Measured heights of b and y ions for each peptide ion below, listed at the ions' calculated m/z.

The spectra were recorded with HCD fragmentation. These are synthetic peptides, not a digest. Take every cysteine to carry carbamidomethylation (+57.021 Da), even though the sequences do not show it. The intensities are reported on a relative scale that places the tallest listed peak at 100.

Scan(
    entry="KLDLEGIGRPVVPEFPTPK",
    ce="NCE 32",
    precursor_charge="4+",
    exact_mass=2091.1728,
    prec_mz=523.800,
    peaks=[
    (1277.758,1,"b12"),
    (1178.689,2,"b11"),
    (982.568,3,"b9"),
    (874.491,1,"b16 2+"),
    (826.467,2,"b8"),
    (825.964,2,"b15 2+"),
    (815.430,40,"y7"),
    (811.949,1,"y15 2+"),
    (769.445,3,"b7"),
    (752.430,34,"b14 2+"),
    (747.427,5,"y14 2+"),
    (718.917,1,"y13 2+"),
    (718.377,15,"y6"),
    (687.909,2,"b13 2+"),
    (662.375,9,"y12 2+"),
    (656.361,10,"b6"),
    (639.382,88,"b12 2+"),
    (599.340,6,"b5"),
    (589.848,100,"b11 2+"),
    (589.334,36,"y5"),
    (583.330,1,"b16 3+"),
    (540.314,7,"b10 2+"),
    (491.788,9,"b9 2+"),
    (470.297,10,"b4"),
    (457.753,1,"y8 2+"),
    (442.266,29,"y4"),
    (408.219,50,"y7 2+"),
    (357.213,7,"b3"),
    (345.213,6,"y3"),
    (300.174,1,"b5 2+"),
    (295.171,5,"y5 2+"),
    (244.166,43,"y2"),
    (242.186,3,"b2"),
    (221.637,10,"y4 2+"),
    (147.113,4,"y1")
]
)

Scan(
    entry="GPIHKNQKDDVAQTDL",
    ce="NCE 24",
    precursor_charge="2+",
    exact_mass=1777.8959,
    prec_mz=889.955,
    peaks=[
    (1374.686,7,"y12"),
    (1303.675,19,"b12"),
    (1246.591,12,"y11"),
    (1232.638,23,"b11"),
    (1133.570,12,"b10"),
    (1018.543,8,"b9"),
    (1004.490,4,"y9"),
    (903.516,6,"b8"),
    (861.444,5,"y15 2+"),
    (824.408,100,"b15 2+"),
    (775.421,6,"b7"),
    (766.894,48,"b14 2+"),
    (756.376,25,"y13 2+"),
    (716.371,74,"b13 2+"),
    (652.341,11,"b12 2+"),
    (647.362,4,"b6"),
    (646.341,4,"y6"),
    (616.823,5,"b11 2+"),
    (547.272,11,"y5"),
    (533.319,12,"b5"),
    (476.235,13,"y4"),
    (405.224,15,"b4"),
    (348.177,6,"y3"),
    (247.129,3,"y2"),
    (155.081,3,"b2")
]
)

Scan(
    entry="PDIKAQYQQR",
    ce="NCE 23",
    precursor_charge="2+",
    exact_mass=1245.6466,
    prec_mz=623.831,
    peaks=[
    (1149.601,1,"y9"),
    (1072.542,1,"b9"),
    (1034.574,2,"y8"),
    (944.484,1,"b8"),
    (921.490,7,"y7"),
    (816.425,1,"b7"),
    (793.395,23,"y6"),
    (722.358,10,"y5"),
    (653.362,4,"b6"),
    (594.299,7,"y4"),
    (575.304,9,"y9 2+"),
    (525.303,6,"b5"),
    (517.791,100,"y8 2+"),
    (461.249,9,"y7 2+"),
    (454.266,10,"b4"),
    (431.236,3,"y3"),
    (326.171,16,"b3"),
    (303.178,2,"y2"),
    (213.087,12,"b2"),
    (175.119,3,"y1")
]
)

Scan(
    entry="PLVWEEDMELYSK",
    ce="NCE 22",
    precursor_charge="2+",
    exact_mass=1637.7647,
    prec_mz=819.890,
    peaks=[
    (1541.719,5,"y12"),
    (1492.667,3,"b12"),
    (1428.635,56,"y11"),
    (1405.634,7,"b11"),
    (1329.567,100,"y10"),
    (1242.571,12,"b10"),
    (1143.487,41,"y9"),
    (1129.487,9,"b9"),
    (1014.445,22,"y8"),
    (1000.444,3,"b8"),
    (885.402,10,"y7"),
    (869.404,6,"b7"),
    (771.363,2,"y12 2+"),
    (770.375,3,"y6"),
    (754.377,7,"b6"),
    (714.821,12,"y11 2+"),
    (665.287,5,"y10 2+"),
    (639.335,3,"y5"),
    (625.334,13,"b5"),
    (510.292,7,"y4"),
    (496.292,15,"b4"),
    (397.208,15,"y3"),
    (310.213,61,"b3"),
    (234.145,14,"y2"),
    (211.144,61,"b2"),
    (147.113,5,"y1")
]
)

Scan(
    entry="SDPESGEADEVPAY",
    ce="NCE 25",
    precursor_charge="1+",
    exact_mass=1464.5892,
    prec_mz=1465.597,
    peaks=[
    (1284.523,4,"b13"),
    (1263.538,4,"y12"),
    (1213.485,1,"b12"),
    (1116.433,100,"b11"),
    (1037.442,1,"y10"),
    (1017.364,19,"b10"),
    (950.410,1,"y9"),
    (888.322,4,"b9"),
    (773.295,5,"b8"),
    (764.346,1,"y7"),
    (702.258,4,"b7"),
    (693.309,1,"y6"),
    (516.194,1,"b5"),
    (449.239,2,"y4"),
    (429.162,1,"b4"),
    (350.171,4,"y3")
]
)

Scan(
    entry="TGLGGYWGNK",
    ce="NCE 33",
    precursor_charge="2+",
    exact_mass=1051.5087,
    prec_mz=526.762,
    peaks=[
    (951.468,12,"y9"),
    (894.447,15,"y8"),
    (792.367,1,"b8"),
    (781.363,100,"y7"),
    (735.346,1,"b7"),
    (724.341,20,"y6"),
    (667.320,7,"y5"),
    (549.267,2,"b6"),
    (504.257,21,"y4"),
    (476.238,1,"y9 2+"),
    (447.727,7,"y8 2+"),
    (391.185,2,"y7 2+"),
    (386.203,1,"b5"),
    (362.674,1,"y6 2+"),
    (334.164,1,"y5 2+"),
    (329.182,3,"b4"),
    (318.177,24,"y3"),
    (272.160,11,"b3"),
    (261.156,9,"y2"),
    (159.076,36,"b2"),
    (147.113,6,"y1")
]
)

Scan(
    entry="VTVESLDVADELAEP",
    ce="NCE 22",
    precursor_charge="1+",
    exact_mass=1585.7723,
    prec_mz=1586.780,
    peaks=[
    (1471.716,100,"b14"),
    (1342.674,50,"b13"),
    (1271.637,59,"b12"),
    (1158.552,46,"y11"),
    (1029.510,15,"b10"),
    (958.436,8,"y9"),
    (914.483,17,"b9"),
    (843.446,28,"b8"),
    (744.377,18,"b7")
]
)

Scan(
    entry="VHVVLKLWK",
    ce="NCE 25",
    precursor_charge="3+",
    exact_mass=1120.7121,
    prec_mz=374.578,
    peaks=[
    (885.592,6,"y7"),
    (786.524,26,"y6"),
    (687.455,30,"y5"),
    (574.371,22,"y4"),
    (548.355,16,"b5"),
    (511.829,100,"y8 2+"),
    (488.311,2,"b8 2+"),
    (446.276,43,"y3"),
    (443.300,45,"y7 2+"),
    (435.271,35,"b4"),
    (395.271,2,"b7 2+"),
    (393.765,11,"y6 2+"),
    (344.231,6,"y5 2+"),
    (336.203,35,"b3"),
    (333.192,26,"y2"),
    (287.689,8,"y4 2+"),
    (237.135,66,"b2"),
    (223.642,8,"y3 2+"),
    (147.113,23,"y1")
]
)